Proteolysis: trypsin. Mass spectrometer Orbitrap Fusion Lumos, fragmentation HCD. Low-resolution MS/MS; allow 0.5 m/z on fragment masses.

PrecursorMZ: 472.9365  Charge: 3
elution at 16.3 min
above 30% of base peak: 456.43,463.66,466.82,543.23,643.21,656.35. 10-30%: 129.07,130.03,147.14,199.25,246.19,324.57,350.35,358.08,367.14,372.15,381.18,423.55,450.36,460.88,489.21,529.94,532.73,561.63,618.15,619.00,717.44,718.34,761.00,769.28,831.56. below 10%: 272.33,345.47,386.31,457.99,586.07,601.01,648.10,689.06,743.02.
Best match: TNHHGTLISPLVK
P(correct): 99%
Lower-ranked matches: n/a
Modifications: none | Calculated mass: 1415.7885 Da | Precursor mass error: -0.6 ppm | Cleavages seen: 8 of 12 | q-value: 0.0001 | Neutral mass: 1415.788 Da
Annotated peaks:
456.43 → y4
466.82 → precursor-18^3
543.23 → y5
656.35 → y6
246.19 → y2
381.18 → b7^2
324.57 → b6^2
147.14 → y1
372.15 → b7-18^2
129.07 → y1-18
529.94 → b10^2
532.73 → y10^2
272.33 → y5^2
648.10 → b6